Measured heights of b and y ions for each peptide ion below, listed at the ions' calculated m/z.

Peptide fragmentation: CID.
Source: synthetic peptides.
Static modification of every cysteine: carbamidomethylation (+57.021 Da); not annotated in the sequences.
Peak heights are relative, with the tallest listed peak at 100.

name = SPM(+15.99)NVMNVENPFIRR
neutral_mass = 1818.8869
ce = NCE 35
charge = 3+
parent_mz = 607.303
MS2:
175.119	1 y1
185.092	3 b2
222.656	1 y3(2+)
296.190	1 y4(2+)
331.220	1 y2
332.127	2 b3
344.716	5 y5(2+)
401.738	33 y6(2+)
444.304	2 y3
446.170	5 b4
466.259	8 y7(2+)
515.793	5 y8(2+)
545.239	14 b5
572.815	22 y9(2+)
591.373	5 y4
638.335	83 y10(2+)
676.279	2 b6
687.869	23 y11(2+)
688.425	22 y5
744.891	100 y12(2+)
790.322	17 b7
802.468	49 y6
818.408	67 y13(2+)
866.935	8 y14(2+)
889.391	2 b8
931.511	1 y7
1018.433	2 b9
1030.579	1 y8
1132.476	1 b10
1275.663	1 y10

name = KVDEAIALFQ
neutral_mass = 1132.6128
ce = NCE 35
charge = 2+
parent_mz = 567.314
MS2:
228.171	1 b2
272.142	1 b5(2+)
294.145	27 y2
343.198	2 b3
364.203	1 b7(2+)
407.229	12 y3
420.745	14 b8(2+)
472.240	8 b4
478.266	42 y4
494.279	43 b9(2+)
543.277	15 b5
591.350	5 y5
656.361	90 b6
662.387	3 y6
727.398	33 b7
791.430	2 y7
840.483	100 b8
906.457	2 y8
987.551	45 b9
1005.525	3 y9

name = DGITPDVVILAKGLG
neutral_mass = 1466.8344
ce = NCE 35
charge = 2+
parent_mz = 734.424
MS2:
246.145	1 y3
286.140	9 b3
336.226	1 y7(2+)
374.240	16 y4
387.187	29 b4
435.295	1 y9(2+)
445.277	19 y5
484.240	2 b5
541.334	19 y11(2+)
558.361	24 y6
591.858	49 y12(2+)
599.267	4 b6
611.856	2 b12(2+)
640.366	9 b13(2+)
648.400	3 y13(2+)
671.445	29 y7
676.911	3 y14(2+)
696.909	71 b14(2+)
698.336	14 b7
770.513	22 y8
797.404	15 b8
869.582	6 y9
910.488	22 b9
984.609	3 y10
1023.572	17 b10
1081.662	100 y11
1094.609	16 b11
1182.709	33 y12
1222.704	6 b12
1279.726	7 b13
1295.793	1 y13

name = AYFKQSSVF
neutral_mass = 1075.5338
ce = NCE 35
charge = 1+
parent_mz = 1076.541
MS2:
352.187	1 y3
382.176	3 b3
439.219	1 y4
510.271	5 b4
567.277	2 y5
638.330	18 b5
695.372	9 y6
725.362	14 b6
812.394	13 b7
842.441	9 y7
911.462	100 b8
1005.504	1 y8

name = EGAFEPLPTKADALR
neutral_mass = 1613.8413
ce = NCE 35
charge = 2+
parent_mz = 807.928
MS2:
258.108	1 b3
288.203	1 y2
359.240	17 y3
405.177	2 b4
436.253	8 y8(2+)
474.267	2 y4
492.795	1 y9(2+)
534.219	4 b5
541.322	17 y10(2+)
545.304	6 y5
571.298	1 b11(2+)
631.272	1 b6
664.330	1 b13(2+)
673.399	4 y6
679.377	9 y12(2+)
714.896	6 y13(2+)
720.872	1 b14(2+)
743.407	11 y14(2+)
744.356	6 b7
774.447	2 y7
841.409	1 b8
871.500	49 y8
942.457	1 b9
984.584	5 y9
1070.552	1 b10
1081.636	100 y10
1141.589	1 b11
1210.679	7 y11
1256.616	10 b12
1327.653	1 b13
1357.747	1 y12
1428.785	1 y13
1440.737	1 b14
1485.806	1 y14

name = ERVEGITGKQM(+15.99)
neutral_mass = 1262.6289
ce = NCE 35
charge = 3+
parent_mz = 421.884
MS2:
166.053	3 y1
240.118	3 y4(2+)
257.635	1 b4(2+)
286.145	2 b5(2+)
286.151	2 b2
290.642	100 y5(2+)
294.112	2 y2
342.687	36 b6(2+)
347.184	2 y6(2+)
375.694	4 y7(2+)
393.211	45 b7(2+)
422.207	1 y3
440.216	1 y8(2+)
479.228	55 y4
489.750	1 y9(2+)
514.262	5 b4
549.799	6 b10(2+)
567.800	1 y10(2+)
571.283	11 b5
580.276	55 y5
684.367	39 b6
693.360	1 y6
785.415	1 b7
970.532	1 b9

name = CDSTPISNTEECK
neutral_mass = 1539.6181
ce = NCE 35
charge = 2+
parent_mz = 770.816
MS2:
276.065	10 b2
307.143	3 y2
363.097	4 b3
434.179	1 y7(2+)
436.186	4 y3
464.145	9 b4
539.248	6 y9(2+)
561.197	1 b5
565.229	4 y4
589.772	1 y10(2+)
633.288	1 y11(2+)
666.276	6 y5
674.281	6 b6
690.801	1 y12(2+)
780.319	6 y6
867.351	31 y7
875.356	1 b8
976.404	1 b9
980.435	3 y8
1077.488	100 y9
1105.447	2 b10
1178.536	8 y10
1234.489	3 b11
1265.568	9 y11
1380.595	1 y12
1394.520	2 b12

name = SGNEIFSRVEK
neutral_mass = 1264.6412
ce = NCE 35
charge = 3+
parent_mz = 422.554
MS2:
145.061	12 b2
147.113	3 y1
188.116	1 y3(2+)
259.104	5 b3
266.166	1 y4(2+)
276.155	1 y2
309.682	9 y5(2+)
383.216	33 y6(2+)
388.146	9 b4
439.758	50 y7(2+)
446.220	1 b8(2+)
495.754	13 b9(2+)
501.230	4 b5
504.280	46 y8(2+)
531.325	1 y4
560.275	3 b10(2+)
561.301	100 y9(2+)
589.812	44 y10(2+)
618.357	2 y5
648.299	1 b6
735.331	1 b7
765.425	3 y6
878.509	1 y7
891.432	1 b8
990.500	1 b9

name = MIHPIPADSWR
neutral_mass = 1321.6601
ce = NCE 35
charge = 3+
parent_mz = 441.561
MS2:
175.119	1 y1
181.103	1 y2(2+)
224.619	1 y3(2+)
240.125	1 b4(2+)
245.132	1 b2
282.132	1 y4(2+)
296.667	12 b5(2+)
317.651	1 y5(2+)
345.194	9 b6(2+)
361.198	3 y2
366.177	100 y6(2+)
380.712	15 b7(2+)
382.191	4 b3
422.719	1 y7(2+)
448.230	6 y3
471.246	2 y8(2+)
479.243	1 b4
481.742	2 b9(2+)
539.775	4 y9(2+)
563.257	18 y4
592.328	49 b5
596.317	6 y10(2+)
634.294	6 y5
689.380	1 b6
731.347	16 y6
760.417	2 b7
844.431	1 y7
875.444	1 b8
941.484	1 y8
962.476	1 b9

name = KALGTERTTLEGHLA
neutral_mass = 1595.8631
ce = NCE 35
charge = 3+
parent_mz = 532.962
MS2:
157.115	1 b3(2+)
199.113	1 y4(2+)
200.139	1 b2
203.139	5 y2
236.150	1 b5(2+)
313.223	1 b3
320.177	1 y6(2+)
340.198	1 y3
370.245	1 b4
378.722	2 b7(2+)
397.219	5 y4
421.224	1 y8(2+)
429.246	4 b8(2+)
471.293	1 b5
479.769	7 b9(2+)
499.275	2 y9(2+)
526.262	3 y5
536.311	1 b10(2+)
563.796	1 y10(2+)
600.833	11 b11(2+)
614.320	6 y11(2+)
629.344	11 b12(2+)
639.346	2 y6
642.831	19 y12(2+)
697.873	100 b13(2+)
699.373	35 y13(2+)
734.891	82 y14(2+)
740.394	3 y7
754.415	4 b14(2+)
756.436	1 b7
841.441	1 y8
857.484	1 b8
997.543	1 y9
1071.616	1 b10
1200.658	1 b11
1227.633	1 y11
1257.680	1 b12
1284.654	1 y12

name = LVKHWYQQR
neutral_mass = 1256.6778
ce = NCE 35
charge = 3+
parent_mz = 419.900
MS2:
152.092	1 y2(2+)
171.131	1 b3(2+)
175.119	3 y1
213.160	6 b2
216.122	1 y3(2+)
239.660	1 b4(2+)
297.653	2 y4(2+)
303.178	3 y2
332.700	5 b5(2+)
341.255	1 b3
390.693	15 y5(2+)
414.232	10 b6(2+)
431.236	16 y3
459.222	41 y6(2+)
478.261	5 b7(2+)
478.314	5 b4
523.270	100 y7(2+)
542.290	1 b8(2+)
572.804	40 y8(2+)
594.299	11 y4
664.393	4 b5
780.379	7 y5
827.456	1 b6
917.438	2 y6
955.515	1 b7

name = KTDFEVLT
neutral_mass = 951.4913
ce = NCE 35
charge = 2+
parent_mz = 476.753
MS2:
230.150	1 b2
233.150	13 y2
311.148	1 b5(2+)
332.218	3 y3
345.177	1 b3
360.682	3 b6(2+)
417.224	41 b7(2+)
461.261	3 y4
492.245	4 b4
608.329	1 y5
621.288	10 b5
720.356	51 b6
723.356	1 y6
824.404	1 y7
833.440	100 b7